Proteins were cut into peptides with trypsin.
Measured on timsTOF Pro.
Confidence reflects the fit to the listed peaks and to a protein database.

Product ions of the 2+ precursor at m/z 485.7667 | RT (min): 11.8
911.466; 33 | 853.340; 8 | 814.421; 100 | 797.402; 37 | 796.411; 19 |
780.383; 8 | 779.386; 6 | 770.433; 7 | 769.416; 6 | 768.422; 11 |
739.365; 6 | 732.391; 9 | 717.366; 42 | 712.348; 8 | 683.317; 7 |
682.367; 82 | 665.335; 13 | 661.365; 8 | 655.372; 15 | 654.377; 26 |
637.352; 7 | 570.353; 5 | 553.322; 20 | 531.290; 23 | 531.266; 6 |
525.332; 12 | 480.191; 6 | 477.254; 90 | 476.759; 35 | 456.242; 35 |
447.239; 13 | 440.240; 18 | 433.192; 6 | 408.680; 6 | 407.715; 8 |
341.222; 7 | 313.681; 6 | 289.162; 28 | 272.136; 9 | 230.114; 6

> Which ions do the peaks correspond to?
289.162 y2
531.290 y4
717.366 y5
814.421 y6
407.715 y6(2+)
440.240 b3
553.322 b4
682.367 b5
796.411 b6
272.136 y2-NH3
797.402 y6-NH3
665.335 b5-NH3
779.386 b6-NH3
525.332 a4
476.759 precursor-H2O(2+)
477.254 precursor-NH3(2+)

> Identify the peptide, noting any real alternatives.
RPWLENR, probability 99%

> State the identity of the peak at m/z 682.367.
Ion: b5. m/z: 682.367. Corresponds to the first 5 residues (RPWLE), charge 1+.

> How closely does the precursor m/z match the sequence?
Theory gives m/z 485.7645; the error is then +4.5 ppm.